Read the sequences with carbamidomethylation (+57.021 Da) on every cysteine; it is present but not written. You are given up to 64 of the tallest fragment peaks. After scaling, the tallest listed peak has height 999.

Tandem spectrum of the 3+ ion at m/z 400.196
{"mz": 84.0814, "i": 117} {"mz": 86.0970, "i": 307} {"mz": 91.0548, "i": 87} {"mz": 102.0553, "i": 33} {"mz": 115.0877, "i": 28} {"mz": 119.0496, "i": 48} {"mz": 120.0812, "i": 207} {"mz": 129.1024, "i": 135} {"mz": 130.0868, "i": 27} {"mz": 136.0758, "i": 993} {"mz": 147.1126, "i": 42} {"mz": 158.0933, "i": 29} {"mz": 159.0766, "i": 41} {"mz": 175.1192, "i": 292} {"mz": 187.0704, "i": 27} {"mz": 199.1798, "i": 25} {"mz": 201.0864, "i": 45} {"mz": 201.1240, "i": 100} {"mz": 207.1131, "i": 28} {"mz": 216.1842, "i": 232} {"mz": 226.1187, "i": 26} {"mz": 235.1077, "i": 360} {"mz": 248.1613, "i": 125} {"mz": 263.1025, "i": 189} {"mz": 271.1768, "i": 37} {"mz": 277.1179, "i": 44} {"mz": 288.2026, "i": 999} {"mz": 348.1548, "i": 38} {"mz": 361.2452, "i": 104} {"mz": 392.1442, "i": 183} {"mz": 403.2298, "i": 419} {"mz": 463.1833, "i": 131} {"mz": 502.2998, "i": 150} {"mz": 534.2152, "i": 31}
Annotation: 175.1192: y1 | 288.2026: y2 | 403.2298: y3 | 502.2998: y4 | 263.1025: b2 | 392.1442: b3 | 463.1833: b4 | 534.2152: b5 | 158.0933: y1-NH3 | 271.1768: y2-NH3 | 235.1077: a2 | 201.0864: internal EA | 277.1179: internal FE | 348.1548: internal FEA | 86.0970: Imm-L/I | 102.0553: Imm-E | 120.0812: Imm-F | 136.0758: Imm-Y
Best match: DFEAAYVDIR
Estimated confidence: 99%
Could also be: n/a
Chemical formula: C54H79N13O18; Explained intensity: 79%; Backbone bonds with an ion: 8 of 9; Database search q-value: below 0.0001; Protein match: Proline--tRNA ligase (proS, Q8DSJ9); Residues: 413-422; Protein's organism: Streptococcus mutans; Observed mass: 1197.566 Da; Order not shown by the fragments: D1-F2

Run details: Material from Streptococcus mutans serotype C was analysed. The protease used was trypsin. Recorded on Q Exactive HF.